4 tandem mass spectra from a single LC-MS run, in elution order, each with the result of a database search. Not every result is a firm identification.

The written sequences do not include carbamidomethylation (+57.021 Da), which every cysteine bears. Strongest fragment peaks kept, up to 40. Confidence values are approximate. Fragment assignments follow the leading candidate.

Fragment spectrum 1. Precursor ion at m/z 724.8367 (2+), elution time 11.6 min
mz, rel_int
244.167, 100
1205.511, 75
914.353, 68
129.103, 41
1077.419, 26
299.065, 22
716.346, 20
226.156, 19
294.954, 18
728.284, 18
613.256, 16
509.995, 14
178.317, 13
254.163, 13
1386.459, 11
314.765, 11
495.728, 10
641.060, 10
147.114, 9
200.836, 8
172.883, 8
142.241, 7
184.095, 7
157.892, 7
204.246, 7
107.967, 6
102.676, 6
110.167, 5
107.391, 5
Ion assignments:
y2: 244.167
b10: 1205.511
b8: 914.353
y1-H2O: 129.103
b9: 1077.419
y2-H2O: 226.156
b6: 728.284
b5: 613.256
b2: 254.163
y1: 147.114
Putative peptide: PRDEDDADYKPK (99%)

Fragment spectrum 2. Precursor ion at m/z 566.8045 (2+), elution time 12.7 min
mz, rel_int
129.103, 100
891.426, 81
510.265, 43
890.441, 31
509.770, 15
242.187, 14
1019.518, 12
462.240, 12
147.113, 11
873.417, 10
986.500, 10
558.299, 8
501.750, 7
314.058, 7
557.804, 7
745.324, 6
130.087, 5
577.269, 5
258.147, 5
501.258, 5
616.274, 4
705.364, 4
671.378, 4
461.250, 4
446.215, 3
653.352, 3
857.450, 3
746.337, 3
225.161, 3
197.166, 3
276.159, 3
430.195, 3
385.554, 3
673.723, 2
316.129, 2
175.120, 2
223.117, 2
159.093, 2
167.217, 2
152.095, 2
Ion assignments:
y1-H2O: 129.103
y7: 891.426
y8²⁺: 510.265
b2: 242.187
y8: 1019.518
y3: 462.240
y1: 147.113
y7-H2O: 873.417
b8: 986.500
precursor-NH3²⁺: 558.299
y8-NH3²⁺: 501.750
precursor-H2O²⁺: 557.804
y1-NH3: 130.087
y4: 577.269
y2-H2O: 258.147
y8-H2O²⁺: 501.258
y5: 705.364
b6: 671.378
y7²⁺: 446.215
b6-H2O: 653.352
b7: 857.450
b2-NH3: 225.161
y2: 276.159
internal GEKD: 430.195
internal WQ[Deamidated]: 316.129
imm. W: 159.093
Putative peptide: IKGEKDWQ[Deamidated]K (99%)

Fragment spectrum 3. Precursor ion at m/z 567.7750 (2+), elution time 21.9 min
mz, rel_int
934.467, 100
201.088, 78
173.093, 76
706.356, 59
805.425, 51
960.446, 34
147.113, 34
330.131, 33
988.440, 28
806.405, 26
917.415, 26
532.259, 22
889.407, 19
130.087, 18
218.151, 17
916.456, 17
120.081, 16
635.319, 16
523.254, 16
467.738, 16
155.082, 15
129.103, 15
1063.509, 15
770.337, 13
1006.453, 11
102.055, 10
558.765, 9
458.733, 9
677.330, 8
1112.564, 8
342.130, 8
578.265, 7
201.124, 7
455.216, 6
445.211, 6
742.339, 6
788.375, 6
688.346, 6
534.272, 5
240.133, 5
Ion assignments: -
Putative peptide: not identified

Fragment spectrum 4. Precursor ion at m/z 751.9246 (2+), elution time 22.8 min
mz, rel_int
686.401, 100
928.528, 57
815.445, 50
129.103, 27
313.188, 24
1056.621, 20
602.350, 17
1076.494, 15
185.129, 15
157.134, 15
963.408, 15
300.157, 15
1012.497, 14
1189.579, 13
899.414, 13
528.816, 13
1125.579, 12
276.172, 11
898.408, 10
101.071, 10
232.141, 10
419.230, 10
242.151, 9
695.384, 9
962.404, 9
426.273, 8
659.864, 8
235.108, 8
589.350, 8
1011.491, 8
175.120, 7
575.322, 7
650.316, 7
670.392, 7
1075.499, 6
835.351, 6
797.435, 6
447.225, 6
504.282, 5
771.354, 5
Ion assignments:
y6: 686.401
y8: 928.528
y7: 815.445
y9: 1056.621
y10²⁺: 602.350
b2: 185.129
a2: 157.134
b3: 300.157
y9²⁺: 528.816
internal FK: 276.172
a4: 419.230
y12²⁺: 695.384
y11²⁺: 659.864
y5: 589.350
y1: 175.120
b5: 575.322
b6-H2O: 670.392
y7-H2O: 797.435
b4: 447.225
internal N[Deamidated]FKI: 504.282
Putative peptide: IAN[Deamidated]FKIEPPGLFR (99%)

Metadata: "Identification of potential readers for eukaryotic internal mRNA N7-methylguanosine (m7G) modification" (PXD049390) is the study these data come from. Origin (species): Homo sapiens. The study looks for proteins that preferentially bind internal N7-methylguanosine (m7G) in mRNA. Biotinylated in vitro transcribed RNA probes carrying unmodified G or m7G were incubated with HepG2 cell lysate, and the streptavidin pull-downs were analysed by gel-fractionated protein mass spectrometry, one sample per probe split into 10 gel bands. Sample details: strain: HepG2; material: cell lysate; extract: biotinylated RNA probe streptavidin pull-down; fraction: gel band 03. For digestion, trypsin was used. Spectra from Orbitrap Fusion Lumos.